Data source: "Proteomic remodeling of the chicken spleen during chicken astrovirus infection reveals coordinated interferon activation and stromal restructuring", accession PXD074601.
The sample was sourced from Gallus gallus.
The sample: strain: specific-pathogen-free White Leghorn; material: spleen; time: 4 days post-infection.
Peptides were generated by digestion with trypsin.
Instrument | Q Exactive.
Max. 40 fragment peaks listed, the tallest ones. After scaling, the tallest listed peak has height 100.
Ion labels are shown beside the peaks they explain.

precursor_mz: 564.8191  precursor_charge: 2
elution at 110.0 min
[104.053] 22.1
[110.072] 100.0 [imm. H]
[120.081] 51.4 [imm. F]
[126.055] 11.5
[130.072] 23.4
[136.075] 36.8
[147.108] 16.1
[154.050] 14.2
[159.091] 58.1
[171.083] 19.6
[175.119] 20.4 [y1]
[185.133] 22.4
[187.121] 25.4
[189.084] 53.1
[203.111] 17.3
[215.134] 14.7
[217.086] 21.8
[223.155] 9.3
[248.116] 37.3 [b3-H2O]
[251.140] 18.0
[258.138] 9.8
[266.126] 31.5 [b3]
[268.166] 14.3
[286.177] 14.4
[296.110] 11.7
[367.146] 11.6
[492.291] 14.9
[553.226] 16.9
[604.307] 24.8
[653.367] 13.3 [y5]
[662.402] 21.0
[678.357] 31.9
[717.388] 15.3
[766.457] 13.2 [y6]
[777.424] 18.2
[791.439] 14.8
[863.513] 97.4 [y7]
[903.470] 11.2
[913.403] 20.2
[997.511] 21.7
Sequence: GAHPLFAFLR, strong
Molecular formula: C55H81N15O11
Explained intensity: 36%
Bonds covered: 4 of 9
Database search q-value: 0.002
Residues the ladder does not order: G1-H3, F6-L9